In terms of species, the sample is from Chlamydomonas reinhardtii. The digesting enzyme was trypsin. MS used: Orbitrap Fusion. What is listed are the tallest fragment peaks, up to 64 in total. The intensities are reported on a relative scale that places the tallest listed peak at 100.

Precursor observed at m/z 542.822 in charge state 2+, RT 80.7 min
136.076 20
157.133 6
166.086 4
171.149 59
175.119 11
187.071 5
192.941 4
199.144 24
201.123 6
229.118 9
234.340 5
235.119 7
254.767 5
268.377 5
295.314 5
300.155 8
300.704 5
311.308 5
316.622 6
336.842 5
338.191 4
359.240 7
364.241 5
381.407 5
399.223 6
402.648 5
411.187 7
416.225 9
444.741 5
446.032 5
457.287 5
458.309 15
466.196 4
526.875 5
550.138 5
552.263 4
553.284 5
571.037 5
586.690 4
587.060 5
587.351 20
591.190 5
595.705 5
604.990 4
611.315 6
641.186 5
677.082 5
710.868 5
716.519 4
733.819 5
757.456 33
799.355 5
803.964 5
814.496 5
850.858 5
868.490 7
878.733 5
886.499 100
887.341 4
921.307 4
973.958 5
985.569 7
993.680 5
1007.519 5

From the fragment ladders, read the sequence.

The uncharged mass of the precursor at m/z 542.822 (2+) is 1083.629 Da.

The y series goes from the C-terminus, and its starting value is water plus a proton (19.018):
y1 175.119: +156.101 = R
y3 359.240: +184.121 = a gap that fits A + L/I (order open)
y4 458.309: +99.069 = V
y5 587.351: +129.042 = E
y7 757.456: +170.105 = a gap that fits A + V, or G + L/I (order open)
y8 886.499: +129.043 = E
y9 985.569: +99.070 = V
Intact peptide (MH+) less the final y ion: 99.07 = V

Putting the steps together: VVE<gap 170.105>EV<gap 184.121>R. This is not a full sequence.

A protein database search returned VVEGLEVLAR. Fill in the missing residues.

GL weighs 170.106, for the gap of 170.105.
LA weighs 184.121, for the gap of 184.121.
The peptide's calculated mass is 1083.629 Da.

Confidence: confident, 99%
Peak labels:
* 171.149 = a2
* 175.119 = y1
* 187.071 = EG internal
* 199.144 = b2
* 201.123 = VE-28 internal
* 229.118 = VE internal
* 300.155 = EGL internal
* 359.240 = y3
* 399.223 = VEGL internal
* 458.309 = y4
* 587.351 = y5
* 757.456 = y7
* 868.490 = y8-18
* 886.499 = y8
* 985.569 = y9